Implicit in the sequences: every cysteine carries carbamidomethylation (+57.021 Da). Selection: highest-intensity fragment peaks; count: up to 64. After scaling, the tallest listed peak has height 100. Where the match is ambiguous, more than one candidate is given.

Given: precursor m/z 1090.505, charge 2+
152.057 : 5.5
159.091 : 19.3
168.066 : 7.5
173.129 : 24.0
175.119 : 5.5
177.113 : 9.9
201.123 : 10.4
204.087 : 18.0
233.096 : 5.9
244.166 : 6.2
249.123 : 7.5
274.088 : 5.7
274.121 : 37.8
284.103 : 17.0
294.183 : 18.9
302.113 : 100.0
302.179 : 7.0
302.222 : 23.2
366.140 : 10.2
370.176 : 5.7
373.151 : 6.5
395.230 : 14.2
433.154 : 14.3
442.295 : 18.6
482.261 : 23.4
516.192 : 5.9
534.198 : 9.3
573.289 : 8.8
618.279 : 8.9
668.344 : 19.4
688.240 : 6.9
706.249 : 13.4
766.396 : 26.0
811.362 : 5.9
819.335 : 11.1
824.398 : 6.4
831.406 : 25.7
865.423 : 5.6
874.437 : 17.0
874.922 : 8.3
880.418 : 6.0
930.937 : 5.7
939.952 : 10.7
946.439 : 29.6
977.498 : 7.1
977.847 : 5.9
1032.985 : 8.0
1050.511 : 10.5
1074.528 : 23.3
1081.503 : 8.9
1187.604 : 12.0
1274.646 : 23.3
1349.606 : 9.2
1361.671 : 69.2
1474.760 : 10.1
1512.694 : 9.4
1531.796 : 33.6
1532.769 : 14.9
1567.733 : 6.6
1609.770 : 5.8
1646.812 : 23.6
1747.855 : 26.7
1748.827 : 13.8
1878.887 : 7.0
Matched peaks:
y_2 +FK: 294.18
y_3 +T: 395.23
y_4 +S: 482.26
y_5 +W: 668.34
y_6 +Y: 831.41
y_7 +D: 946.44
y_8 +K: 1074.53
y_9 +L: 1187.60
y_10 +S: 1274.65
y_11 +S: 1361.67
y_12 +I: 1474.76
y_13 +G: 1531.80
y_13++: 766.40
y_14 +D: 1646.81
y_15 +T: 1747.86
y_15++: 874.44
y_16 +M: 1878.89
y_16++: 939.95
y_17++ +W: 1032.99
b_2 +DW: 302.11
b_3 +M: 433.15
b_4 +T: 534.20
b_6 +DG: 706.25
b_7 +I: 819.34
b_12: 1349.61
b_13 +Y: 1512.69
y_15-H2O++: 865.42
y_16-H2O++: 930.94
b_2-H2O: 284.10
b_4-H2O: 516.19
b_6-H2O: 688.24
a_2: 274.12
precursor-H2O++: 1081.50
int(IS-CO): 173.13
int(IS): 201.12
int(MT): 233.10
int(TF): 249.12
imm W: 159.09
Match: DWMTDGISSLKDYWSTFK 0.99
Elemental formula: C100H142N22O31S | Matched intensity: 76% | Bond coverage: 16 of 17 | From protein: Apolipoprotein C-III (APOC3, A0A452S109) | Protein positions: 61-78 | Neutral mass: 2178.995 Da

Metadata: Sample origin: Ursus arctos arctos. Experimental condition: material: blood plasma (EDTA); extract: 50K MWCO filter permeate. Enzyme used for proteolysis: trypsin. Fragmentation: HCD; instrument: Q Exactive HF.